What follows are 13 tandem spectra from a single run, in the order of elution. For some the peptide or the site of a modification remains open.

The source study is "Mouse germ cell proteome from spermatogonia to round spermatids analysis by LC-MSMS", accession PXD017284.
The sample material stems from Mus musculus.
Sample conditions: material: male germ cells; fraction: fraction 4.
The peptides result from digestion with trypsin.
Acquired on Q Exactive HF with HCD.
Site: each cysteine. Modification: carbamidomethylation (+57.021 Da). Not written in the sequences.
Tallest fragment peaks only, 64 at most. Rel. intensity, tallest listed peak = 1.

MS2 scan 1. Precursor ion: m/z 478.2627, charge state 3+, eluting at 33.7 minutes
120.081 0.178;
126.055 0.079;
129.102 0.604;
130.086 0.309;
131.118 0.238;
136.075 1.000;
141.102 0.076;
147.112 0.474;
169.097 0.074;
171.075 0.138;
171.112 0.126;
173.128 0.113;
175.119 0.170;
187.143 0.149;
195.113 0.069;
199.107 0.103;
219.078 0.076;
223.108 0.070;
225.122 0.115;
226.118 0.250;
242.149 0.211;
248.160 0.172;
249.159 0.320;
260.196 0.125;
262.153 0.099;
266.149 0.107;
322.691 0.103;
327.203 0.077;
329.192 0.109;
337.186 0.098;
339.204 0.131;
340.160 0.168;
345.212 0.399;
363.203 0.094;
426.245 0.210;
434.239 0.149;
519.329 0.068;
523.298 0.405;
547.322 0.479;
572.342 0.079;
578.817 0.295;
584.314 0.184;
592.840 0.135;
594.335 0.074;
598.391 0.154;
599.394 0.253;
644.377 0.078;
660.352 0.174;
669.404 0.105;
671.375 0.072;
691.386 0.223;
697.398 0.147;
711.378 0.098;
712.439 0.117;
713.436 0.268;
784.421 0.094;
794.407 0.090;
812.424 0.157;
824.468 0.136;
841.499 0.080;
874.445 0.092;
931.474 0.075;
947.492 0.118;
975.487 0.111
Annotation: y1-H2O (129.102); y1-NH3 (130.086); Y immonium (136.075); y1 (147.112); y2 (248.160); a2 (249.159); y3-H2O (327.203); y3 (345.212); y10++ (578.817); b10-H2O++ (584.314); y11++ (660.352); y6 (671.375)
Call: IYSLREPQTPTK (95%)
Mass error: -4.1 ppm
Explained intensity: 36%
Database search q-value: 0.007
Measured neutral mass: 1431.766 Da
Order not fixed by the main ion series: S3-E6, P7-T9
Looks chimeric with: LPPPAAPPPAPPPGR, 3+, precursor 477.94. Ions: y1 (175.119); y3 (329.192); y4 (426.245); y5 (523.298); b6 (547.322); y6 (594.335); b7 (644.377); y7 (691.386)

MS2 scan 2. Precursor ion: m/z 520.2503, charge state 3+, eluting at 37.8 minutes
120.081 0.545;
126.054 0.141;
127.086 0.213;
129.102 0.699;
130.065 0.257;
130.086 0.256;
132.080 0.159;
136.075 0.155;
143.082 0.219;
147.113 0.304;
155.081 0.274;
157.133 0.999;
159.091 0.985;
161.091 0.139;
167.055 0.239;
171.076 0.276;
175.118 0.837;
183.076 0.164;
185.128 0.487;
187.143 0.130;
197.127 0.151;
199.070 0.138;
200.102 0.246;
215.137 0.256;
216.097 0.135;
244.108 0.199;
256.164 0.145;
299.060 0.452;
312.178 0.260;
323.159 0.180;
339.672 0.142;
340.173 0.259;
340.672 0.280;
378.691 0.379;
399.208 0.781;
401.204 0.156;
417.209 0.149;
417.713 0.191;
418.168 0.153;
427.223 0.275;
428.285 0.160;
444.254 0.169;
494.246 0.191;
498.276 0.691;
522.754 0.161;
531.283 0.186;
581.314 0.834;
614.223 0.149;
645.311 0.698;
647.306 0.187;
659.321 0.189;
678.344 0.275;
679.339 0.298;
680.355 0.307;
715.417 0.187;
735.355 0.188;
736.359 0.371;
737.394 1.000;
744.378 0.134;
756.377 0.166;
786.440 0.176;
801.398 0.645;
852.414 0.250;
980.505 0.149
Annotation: y1-H2O (129.102); y1-NH3 (130.086); y1 (147.113); W immonium (159.091); y6++ (340.173); y6 (679.339)
Call: GIQQGPSPDWGTTSK (65%)
Measured neutral mass: 1557.729 Da

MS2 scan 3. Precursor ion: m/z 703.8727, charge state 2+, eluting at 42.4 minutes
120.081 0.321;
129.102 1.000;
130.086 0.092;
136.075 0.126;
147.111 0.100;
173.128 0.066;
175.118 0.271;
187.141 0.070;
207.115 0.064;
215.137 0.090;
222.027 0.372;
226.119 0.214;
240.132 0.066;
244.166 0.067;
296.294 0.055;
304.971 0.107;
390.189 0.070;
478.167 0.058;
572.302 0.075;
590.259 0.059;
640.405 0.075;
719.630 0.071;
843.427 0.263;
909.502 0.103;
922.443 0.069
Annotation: nothing assigned
Call: unknown
Measured neutral mass: 1405.731 Da

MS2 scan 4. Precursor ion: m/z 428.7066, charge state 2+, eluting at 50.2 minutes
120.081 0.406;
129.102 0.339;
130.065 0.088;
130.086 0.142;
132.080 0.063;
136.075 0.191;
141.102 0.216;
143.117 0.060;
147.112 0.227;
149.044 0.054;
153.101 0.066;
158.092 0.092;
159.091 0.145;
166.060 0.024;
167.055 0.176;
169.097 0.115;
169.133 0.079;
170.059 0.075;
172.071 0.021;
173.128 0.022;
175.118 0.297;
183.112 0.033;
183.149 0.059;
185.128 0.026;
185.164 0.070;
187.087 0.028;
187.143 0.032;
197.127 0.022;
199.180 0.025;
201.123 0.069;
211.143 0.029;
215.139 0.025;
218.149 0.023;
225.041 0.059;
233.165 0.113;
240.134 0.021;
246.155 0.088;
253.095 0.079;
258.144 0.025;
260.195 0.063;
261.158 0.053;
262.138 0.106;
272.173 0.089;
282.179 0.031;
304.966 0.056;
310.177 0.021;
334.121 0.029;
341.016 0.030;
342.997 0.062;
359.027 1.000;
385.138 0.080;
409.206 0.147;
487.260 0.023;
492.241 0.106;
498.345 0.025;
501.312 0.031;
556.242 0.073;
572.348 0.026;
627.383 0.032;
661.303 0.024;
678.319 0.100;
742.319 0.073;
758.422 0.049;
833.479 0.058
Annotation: nothing assigned
Call: not identified
Measured neutral mass: 855.399 Da

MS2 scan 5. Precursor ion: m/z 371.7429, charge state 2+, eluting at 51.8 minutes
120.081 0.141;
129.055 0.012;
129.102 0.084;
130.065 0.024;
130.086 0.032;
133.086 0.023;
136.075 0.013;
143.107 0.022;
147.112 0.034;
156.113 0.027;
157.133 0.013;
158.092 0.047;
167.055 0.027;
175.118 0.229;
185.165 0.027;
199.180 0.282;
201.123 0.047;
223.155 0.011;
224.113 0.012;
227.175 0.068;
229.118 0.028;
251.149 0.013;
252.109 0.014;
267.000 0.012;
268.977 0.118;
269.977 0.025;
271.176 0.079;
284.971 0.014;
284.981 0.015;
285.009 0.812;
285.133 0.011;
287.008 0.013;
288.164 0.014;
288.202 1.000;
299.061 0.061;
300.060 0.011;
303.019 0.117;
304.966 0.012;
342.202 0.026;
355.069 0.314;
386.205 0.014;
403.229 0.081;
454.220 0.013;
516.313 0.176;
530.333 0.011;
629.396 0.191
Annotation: y1-H2O (129.102); y1-NH3 (130.086); y1 (147.112); a2 (199.180); b2 (227.175); y4-NH3 (386.205); y4 (403.229); y5 (516.313); y6 (629.396)
Call: LLLQAGK (75%)
Measured neutral mass: 741.471 Da

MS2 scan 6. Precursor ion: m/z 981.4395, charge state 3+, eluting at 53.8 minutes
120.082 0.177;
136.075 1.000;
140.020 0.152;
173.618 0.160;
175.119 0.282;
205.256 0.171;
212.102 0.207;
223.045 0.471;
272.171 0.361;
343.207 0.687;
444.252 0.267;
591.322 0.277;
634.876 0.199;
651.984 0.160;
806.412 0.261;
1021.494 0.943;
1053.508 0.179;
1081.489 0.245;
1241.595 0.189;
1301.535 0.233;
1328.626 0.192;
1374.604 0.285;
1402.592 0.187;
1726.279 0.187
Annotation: nothing assigned
Call: unknown
Measured neutral mass: 2941.297 Da

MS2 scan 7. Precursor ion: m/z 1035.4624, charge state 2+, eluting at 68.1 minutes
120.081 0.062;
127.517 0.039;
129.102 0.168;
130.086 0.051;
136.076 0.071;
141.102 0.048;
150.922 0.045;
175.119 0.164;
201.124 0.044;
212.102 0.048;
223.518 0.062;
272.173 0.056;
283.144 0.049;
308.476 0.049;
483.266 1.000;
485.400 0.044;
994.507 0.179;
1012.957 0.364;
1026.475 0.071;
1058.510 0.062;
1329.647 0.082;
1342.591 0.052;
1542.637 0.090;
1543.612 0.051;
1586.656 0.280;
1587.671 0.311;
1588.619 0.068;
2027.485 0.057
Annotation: nothing assigned
Call: no peptide assigned
Measured neutral mass: 2068.910 Da

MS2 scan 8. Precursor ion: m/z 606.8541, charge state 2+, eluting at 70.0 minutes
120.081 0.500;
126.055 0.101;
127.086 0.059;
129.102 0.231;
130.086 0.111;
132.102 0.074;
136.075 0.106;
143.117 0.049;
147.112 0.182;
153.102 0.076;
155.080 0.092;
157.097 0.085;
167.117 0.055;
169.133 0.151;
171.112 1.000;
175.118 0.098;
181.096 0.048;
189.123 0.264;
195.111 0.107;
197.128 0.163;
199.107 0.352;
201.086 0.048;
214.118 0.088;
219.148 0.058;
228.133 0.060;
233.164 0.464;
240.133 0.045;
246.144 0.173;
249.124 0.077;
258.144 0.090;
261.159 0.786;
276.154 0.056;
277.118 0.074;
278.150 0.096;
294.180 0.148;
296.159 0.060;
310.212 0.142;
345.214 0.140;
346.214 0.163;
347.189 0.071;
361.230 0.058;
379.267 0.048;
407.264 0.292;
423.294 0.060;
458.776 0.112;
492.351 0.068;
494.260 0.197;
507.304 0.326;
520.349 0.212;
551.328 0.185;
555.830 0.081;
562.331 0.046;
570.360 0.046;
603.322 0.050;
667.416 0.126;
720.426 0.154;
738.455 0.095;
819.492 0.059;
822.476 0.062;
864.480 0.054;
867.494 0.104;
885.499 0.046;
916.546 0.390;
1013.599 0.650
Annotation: nothing assigned
Call: unidentified
Measured neutral mass: 1211.694 Da

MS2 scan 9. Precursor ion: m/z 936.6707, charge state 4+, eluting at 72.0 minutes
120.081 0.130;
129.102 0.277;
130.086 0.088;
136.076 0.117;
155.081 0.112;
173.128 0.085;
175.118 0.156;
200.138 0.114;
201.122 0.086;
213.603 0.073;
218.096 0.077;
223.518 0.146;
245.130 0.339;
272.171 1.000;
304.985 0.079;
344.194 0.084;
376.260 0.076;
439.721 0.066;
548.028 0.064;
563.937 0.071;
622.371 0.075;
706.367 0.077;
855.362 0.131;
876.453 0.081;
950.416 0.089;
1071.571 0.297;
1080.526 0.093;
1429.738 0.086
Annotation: nothing assigned
Call: none found
Measured neutral mass: 3742.654 Da

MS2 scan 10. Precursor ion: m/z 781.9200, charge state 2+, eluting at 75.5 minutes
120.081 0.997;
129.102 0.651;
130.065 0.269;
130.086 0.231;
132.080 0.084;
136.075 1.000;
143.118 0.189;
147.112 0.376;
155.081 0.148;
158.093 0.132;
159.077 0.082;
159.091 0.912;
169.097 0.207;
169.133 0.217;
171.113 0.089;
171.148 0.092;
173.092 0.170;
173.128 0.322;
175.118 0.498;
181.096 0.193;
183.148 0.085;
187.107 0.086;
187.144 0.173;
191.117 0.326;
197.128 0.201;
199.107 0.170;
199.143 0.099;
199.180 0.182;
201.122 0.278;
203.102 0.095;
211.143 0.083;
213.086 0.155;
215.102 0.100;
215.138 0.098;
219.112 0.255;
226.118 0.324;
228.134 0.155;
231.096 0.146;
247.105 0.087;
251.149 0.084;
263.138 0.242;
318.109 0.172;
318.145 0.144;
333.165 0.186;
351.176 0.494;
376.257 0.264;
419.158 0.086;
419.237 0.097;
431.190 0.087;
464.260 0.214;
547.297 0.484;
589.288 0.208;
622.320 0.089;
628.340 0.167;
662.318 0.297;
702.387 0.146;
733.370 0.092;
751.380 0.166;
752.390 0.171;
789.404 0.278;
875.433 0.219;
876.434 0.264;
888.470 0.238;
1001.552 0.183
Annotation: F immonium (120.081); y1-H2O (129.102); y1-NH3 (130.086); y1 (147.112); a2 (191.117); b2 (219.112); b4-H2O (431.190); y5 (589.288); y7 (789.404); y8 (888.470); y9 (1001.552)
Call: AFETLIVSLGEQQK (85%)
Mass error: -6.2 ppm
Explained intensity: 25%
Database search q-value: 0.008
Measured neutral mass: 1561.825 Da
Order not fixed by the main ion series: A1-F2, E3-L5, S8-L9, G10-Q13

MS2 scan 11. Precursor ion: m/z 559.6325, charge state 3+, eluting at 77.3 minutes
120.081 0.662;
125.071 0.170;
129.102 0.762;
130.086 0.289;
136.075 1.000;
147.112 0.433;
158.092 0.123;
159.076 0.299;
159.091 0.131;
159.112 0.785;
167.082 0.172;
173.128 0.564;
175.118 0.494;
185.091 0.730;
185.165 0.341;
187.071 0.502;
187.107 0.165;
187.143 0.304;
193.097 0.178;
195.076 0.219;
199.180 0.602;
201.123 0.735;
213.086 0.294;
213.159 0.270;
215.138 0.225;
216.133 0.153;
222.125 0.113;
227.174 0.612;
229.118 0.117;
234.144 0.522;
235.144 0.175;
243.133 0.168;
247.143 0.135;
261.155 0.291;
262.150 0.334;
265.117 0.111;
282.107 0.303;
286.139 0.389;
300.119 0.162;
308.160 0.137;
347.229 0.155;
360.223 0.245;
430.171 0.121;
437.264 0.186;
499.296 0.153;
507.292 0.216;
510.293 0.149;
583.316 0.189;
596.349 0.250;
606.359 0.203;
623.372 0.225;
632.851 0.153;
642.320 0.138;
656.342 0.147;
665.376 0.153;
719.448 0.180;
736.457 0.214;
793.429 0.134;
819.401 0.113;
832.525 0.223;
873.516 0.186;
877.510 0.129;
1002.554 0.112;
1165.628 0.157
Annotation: y1-H2O (129.102); y1-NH3 (130.086); Y immonium (136.075); y1 (147.112); a2 (185.091); b2-H2O (195.076); b2 (213.086); y2-H2O (216.133); y2 (234.144); b3-H2O (282.107); b3 (300.119); y3 (347.229); y6-NH3++ (360.223); int. YEH (430.171); y7++ (437.264); y4 (510.293); y9++ (583.316); y5-NH3 (606.359); y5 (623.372); y10++ (632.851); y6 (736.457); y7 (873.516); y8 (1002.554); y9 (1165.628)
Call: DPSLVYEHLLYLSK (99%)
Mass error: -3.8 ppm
Explained intensity: 39%
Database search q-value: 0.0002
Measured neutral mass: 1675.876 Da
Order not fixed by the main ion series: D1-P2
Looks chimeric with: DAVLLVFVNK, 2+, precursor 559.33. Ions: b2 (187.071); y2 (261.155); b3 (286.139); y4 (507.292); y6 (719.448); y7 (832.525)

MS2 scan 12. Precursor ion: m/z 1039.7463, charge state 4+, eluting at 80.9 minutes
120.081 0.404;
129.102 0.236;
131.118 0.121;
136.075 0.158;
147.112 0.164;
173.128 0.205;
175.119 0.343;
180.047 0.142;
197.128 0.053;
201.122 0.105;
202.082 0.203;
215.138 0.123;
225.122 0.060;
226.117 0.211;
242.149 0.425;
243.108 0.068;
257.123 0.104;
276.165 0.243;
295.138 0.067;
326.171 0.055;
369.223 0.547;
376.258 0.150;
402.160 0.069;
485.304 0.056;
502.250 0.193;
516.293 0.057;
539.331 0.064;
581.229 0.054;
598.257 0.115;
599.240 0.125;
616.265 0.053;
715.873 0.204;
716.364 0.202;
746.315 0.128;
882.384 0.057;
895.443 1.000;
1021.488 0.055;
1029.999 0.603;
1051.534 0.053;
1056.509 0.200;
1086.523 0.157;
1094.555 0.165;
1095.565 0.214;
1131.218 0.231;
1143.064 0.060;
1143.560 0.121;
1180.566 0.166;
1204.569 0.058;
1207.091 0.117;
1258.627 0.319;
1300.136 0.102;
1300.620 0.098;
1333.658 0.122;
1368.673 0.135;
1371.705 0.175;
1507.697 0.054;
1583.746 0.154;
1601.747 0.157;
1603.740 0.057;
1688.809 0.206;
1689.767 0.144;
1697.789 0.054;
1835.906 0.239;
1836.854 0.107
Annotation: nothing assigned
Call: none found
Measured neutral mass: 4154.956 Da

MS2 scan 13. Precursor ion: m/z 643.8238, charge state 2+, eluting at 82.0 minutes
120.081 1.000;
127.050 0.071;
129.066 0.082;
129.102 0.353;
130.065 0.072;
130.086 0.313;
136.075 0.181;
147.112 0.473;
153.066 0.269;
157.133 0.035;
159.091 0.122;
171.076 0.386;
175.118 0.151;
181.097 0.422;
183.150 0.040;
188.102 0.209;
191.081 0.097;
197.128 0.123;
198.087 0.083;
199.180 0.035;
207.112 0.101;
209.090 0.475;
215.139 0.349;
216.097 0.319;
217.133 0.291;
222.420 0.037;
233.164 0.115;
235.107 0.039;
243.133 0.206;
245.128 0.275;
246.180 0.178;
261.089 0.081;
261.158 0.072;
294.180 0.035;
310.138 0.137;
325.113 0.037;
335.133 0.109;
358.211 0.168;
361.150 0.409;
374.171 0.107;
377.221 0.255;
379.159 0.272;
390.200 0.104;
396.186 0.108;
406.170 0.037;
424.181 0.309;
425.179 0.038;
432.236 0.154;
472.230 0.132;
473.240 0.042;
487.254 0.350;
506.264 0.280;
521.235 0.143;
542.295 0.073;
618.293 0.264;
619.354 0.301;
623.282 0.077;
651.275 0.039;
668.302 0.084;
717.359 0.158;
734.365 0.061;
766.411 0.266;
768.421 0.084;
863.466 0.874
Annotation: F immonium (120.081); y1-H2O (129.102); y1-NH3 (130.086); y1 (147.112); a2 (181.097); int. TN-CO (188.102); b2-H2O (191.081); int. TN-H2O (198.087); b2 (209.090); int. LE-CO (215.139); int. TN (216.097); int. PF-CO (217.133); int. FL-CO (233.164); int. LE (243.133); int. PF (245.128); y2 (246.180); int. EM (261.089); int. FL (261.158); b3 (310.138); int. PFL (358.211); int. LEM (374.171); y3 (377.221); int. FLE (390.200); a4 (396.186); b4-H2O (406.170); b4 (424.181); y7++ (432.236); int. LEMV (473.240); int. PFLE (487.254); y4 (506.264); b5 (521.235); int. PFLEM (618.293); b6-NH3 (651.275); b6 (668.302); int. PFLEMV (717.359); y6 (766.411); y7 (863.466)
Call: [-17.0265]-QPTNPFLEMVK (99%)
Mass error: -3.6 ppm
Explained intensity: 73%
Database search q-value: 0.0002
Measured neutral mass: 1285.633 Da
Order not fixed by the main ion series: Q1-P2